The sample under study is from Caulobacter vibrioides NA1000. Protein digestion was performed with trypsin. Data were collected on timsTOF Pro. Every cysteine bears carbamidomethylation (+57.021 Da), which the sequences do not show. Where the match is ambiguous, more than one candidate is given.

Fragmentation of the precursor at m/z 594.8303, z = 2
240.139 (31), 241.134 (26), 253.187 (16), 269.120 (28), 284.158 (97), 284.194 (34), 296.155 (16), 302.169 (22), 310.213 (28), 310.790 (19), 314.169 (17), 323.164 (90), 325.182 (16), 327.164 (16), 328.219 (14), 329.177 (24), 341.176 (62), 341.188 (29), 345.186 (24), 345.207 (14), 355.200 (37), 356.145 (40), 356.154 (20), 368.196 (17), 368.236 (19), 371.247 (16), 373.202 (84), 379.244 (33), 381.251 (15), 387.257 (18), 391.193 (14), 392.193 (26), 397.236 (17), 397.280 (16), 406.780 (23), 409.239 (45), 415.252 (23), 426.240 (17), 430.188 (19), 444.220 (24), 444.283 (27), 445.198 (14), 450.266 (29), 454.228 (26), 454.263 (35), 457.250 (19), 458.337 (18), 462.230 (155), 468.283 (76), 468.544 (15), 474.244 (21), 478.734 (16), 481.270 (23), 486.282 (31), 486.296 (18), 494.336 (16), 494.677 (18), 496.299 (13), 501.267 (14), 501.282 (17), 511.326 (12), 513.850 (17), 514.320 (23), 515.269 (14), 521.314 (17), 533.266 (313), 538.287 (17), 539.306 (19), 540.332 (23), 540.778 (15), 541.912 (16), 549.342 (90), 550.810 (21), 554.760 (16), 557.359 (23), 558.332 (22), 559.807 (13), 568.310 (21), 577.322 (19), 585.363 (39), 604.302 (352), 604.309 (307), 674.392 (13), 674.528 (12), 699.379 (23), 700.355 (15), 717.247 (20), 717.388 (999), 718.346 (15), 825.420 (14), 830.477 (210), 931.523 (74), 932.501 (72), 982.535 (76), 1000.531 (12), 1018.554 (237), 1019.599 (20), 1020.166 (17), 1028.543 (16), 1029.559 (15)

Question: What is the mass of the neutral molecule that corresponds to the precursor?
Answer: It is 1187.646 Da, since (m/z − 1.00728) × 2 gives that value.

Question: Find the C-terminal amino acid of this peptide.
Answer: Arginine (R)

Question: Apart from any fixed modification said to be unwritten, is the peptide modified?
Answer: No, nothing to report.

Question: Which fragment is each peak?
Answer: 284.158 = int STL-H2O; 302.169 = int STL; 391.193 = y3; 415.252 = int STLL; 444.220 = y4-H2O; 445.198 = y4-NH3; 454.263 = b5-H2O; 462.230 = y4; 501.267 = y10-NH3^2+; 533.266 = y5; 585.363 = b6; 604.302 = y6; 699.379 = y7-H2O; 700.355 = y7-NH3; 717.388 = y7; 830.477 = y8; 931.523 = y9; 1000.531 = y10-H2O; 1018.554 = y10

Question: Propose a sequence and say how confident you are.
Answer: AVSTLLAAASER
How sure: confident, 99%

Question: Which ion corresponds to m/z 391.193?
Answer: For m/z 391.193, the assignment is y3: the last 3 residues (SER), charge 1+.